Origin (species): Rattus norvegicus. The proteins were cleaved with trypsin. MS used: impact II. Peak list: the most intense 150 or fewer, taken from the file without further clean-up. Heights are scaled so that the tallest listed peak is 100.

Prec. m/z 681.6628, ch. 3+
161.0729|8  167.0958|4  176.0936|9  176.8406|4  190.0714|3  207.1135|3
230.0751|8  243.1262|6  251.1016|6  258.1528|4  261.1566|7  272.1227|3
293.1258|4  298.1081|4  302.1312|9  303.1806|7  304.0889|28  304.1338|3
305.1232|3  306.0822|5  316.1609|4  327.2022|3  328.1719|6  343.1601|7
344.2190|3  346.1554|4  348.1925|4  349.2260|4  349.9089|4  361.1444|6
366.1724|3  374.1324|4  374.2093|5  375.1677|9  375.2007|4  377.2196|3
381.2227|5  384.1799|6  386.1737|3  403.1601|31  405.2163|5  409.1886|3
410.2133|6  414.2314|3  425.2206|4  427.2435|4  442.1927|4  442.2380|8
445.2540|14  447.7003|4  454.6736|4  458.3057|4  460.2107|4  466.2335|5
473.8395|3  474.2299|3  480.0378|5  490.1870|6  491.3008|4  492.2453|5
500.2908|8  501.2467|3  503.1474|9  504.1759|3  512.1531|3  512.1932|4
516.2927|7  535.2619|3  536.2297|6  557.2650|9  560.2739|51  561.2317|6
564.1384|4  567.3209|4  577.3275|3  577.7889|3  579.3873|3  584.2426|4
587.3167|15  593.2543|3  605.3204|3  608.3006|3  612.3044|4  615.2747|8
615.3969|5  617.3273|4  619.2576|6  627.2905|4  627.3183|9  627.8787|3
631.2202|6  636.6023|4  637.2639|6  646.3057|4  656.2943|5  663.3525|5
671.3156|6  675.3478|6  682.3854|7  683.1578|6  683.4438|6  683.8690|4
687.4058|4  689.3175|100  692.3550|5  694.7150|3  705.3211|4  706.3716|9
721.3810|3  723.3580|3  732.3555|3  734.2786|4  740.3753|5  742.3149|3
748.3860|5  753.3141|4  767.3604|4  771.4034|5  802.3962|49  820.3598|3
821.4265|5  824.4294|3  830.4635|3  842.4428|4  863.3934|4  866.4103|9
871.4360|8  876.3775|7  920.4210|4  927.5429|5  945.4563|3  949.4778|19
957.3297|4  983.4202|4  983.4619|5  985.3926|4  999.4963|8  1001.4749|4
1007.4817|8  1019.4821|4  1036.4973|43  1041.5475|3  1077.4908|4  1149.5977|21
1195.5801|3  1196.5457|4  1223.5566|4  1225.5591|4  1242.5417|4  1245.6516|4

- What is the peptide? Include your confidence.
  GMDVSFSGILSFIEDAAQR, near certain, 99%

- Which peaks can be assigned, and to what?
  161.0729: a2
261.1566: int(FI)
302.1312: int(DVS)
303.1806: y2
304.0889: b3
348.1925: int(LSF)
374.2093: y3
375.1677: a4
403.1601: b4
445.2540: y4
466.2335: y8-H2O^2
490.1870: b5
560.2739: y5
619.2576: b6-H2O
637.2639: b6
671.3156: y6-H2O
689.3175: y6
802.3962: y7
876.3775: b9-H2O
949.4778: y8
1007.4817: b10
1019.4821: y9-NH3
1036.4973: y9
1149.5977: y10
1223.5566: b12-H2O
1245.6516: y11-NH3

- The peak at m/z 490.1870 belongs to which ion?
  The peak at m/z 490.1870 is assigned to b5, which represents the first 5 residues (GMDVS), charge 1+.

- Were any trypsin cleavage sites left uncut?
  None.

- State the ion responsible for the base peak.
  At m/z 689.3175: y6, corresponding to the last 6 residues (EDAAQR), charge 1+.

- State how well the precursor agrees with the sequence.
  The m/z should be 681.6666 in theory, so the error is -5.5 ppm.